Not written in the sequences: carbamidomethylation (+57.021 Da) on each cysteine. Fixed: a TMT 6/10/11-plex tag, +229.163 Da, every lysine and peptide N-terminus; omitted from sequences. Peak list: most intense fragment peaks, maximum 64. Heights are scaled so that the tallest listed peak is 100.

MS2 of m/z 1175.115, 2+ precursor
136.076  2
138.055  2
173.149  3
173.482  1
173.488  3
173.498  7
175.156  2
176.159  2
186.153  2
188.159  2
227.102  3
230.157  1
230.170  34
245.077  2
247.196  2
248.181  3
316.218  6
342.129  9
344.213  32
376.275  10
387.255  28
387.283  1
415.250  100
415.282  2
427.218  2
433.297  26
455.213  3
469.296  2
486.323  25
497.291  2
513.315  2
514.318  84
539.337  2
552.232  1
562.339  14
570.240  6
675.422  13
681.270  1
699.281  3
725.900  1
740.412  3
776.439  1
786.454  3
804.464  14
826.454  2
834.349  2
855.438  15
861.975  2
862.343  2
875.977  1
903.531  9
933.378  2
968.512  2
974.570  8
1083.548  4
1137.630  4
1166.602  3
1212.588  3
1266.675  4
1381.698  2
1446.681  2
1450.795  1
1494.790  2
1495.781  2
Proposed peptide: NAVPEDIDEYAVEIEGK (confidence 99%)
Calculated mass: 2348.2153 Da | Share of listed intensity explained: 90% | Order not fixed by the main ion series: P4-E5
Annotated peaks: 376.275 (y1) | 433.297 (y2) | 562.339 (y3) | 675.422 (y4) | 804.464 (y5) | 903.531 (y6) | 974.570 (y7) | 1137.630 (y8) | 1266.675 (y9) | 1381.698 (y10) | 1494.790 (y11) | 344.213 (b1) | 415.250 (b2) | 514.318 (b3) | 740.412 (b5) | 855.438 (b6) | 1083.548 (b8) | 1212.588 (b9) | 1446.681 (b11) | 415.282 (y2-H2O) | 786.454 (y5-H2O) | 497.291 (b3-NH3) | 316.218 (a1) | 387.255 (a2) | 486.323 (a3) | 1166.602 (parent-NH3^2+) | 227.102 (int PE) | 245.077 (int ED) | 342.129 (int PED) | 455.213 (int PEDI) | 570.240 (int PEDID) | 699.281 (int PEDIDE) | 136.076 (imm Y) | 230.170 (intact tag) | 1495.781 (y11 13C)

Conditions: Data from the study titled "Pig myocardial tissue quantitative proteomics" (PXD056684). The specimen is from Sus scrofa domesticus. Sample conditions: strain: Large White; material: myocardial tissue. Protein cleavage by trypsin. Spectra were recorded on Orbitrap Fusion using HCD fragmentation.